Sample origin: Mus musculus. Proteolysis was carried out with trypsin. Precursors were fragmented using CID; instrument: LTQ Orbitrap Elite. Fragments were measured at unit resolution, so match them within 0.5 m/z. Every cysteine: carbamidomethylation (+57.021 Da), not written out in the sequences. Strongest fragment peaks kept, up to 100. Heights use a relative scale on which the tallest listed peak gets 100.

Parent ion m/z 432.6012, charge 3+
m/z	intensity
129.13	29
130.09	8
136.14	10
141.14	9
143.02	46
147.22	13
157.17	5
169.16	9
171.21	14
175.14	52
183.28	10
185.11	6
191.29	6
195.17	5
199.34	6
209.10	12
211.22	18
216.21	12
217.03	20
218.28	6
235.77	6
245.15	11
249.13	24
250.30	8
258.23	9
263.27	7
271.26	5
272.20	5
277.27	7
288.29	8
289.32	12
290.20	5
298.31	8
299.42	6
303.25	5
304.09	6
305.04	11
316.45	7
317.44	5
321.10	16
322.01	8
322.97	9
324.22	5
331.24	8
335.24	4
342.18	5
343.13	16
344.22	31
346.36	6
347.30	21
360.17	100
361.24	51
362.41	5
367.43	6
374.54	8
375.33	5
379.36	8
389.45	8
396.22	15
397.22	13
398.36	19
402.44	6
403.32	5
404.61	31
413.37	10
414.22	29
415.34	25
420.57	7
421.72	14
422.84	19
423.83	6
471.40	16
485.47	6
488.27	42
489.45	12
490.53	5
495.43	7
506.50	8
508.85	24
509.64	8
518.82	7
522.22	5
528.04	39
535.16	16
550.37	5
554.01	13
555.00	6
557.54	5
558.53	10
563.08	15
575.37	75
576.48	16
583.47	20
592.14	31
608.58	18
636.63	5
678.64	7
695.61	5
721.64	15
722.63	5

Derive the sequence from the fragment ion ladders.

The precursor at m/z 432.6012 with charge 3+ has a neutral mass of 1294.782 Da.

The y series is read from the C-terminus and starts from water plus a proton (19.018):
y1 175.14: +156.12 = R
y2 289.32: +114.18 = N
y3 360.17: +70.85 = A
y4 488.27: +128.10 = K/Q
y5 575.37: +87.10 = S
Subtracting the last y ion from MH+: 720.42 = an open gap

b series, N-terminal end first, starting from the mass of a proton (1.007):
b? 398.36: +397.35 = an open gap
b? 495.43: +97.07 = P
b? 721.64: +226.21 = possibly E + P, or L/I + L/I

These singly charged ions give only part of the sequence: [gap 397.35]P[gap 226.21]S(K/Q)ANR.

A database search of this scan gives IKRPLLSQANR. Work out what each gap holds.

IKR accounts for the 397.35 gap (calc. 397.280).
LL accounts for the 226.21 gap (calc. 226.168).
Peptide mass: 1294.783 Da (calculated).

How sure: 99%
Ion assignments:
y1 175.14
y2 289.32
y3 360.17
y4 488.27
y5 575.37
y5++ 288.29
y9++ 528.04
y10++ 592.14
b3 398.36
b4 495.43
b5++ 305.04
b6 721.64
b7++ 404.61
y1-H2O 157.17
y2-NH3 272.20
y3-H2O 342.18
y4 isotope 489.45
y5 isotope 576.48
b6 isotope 722.63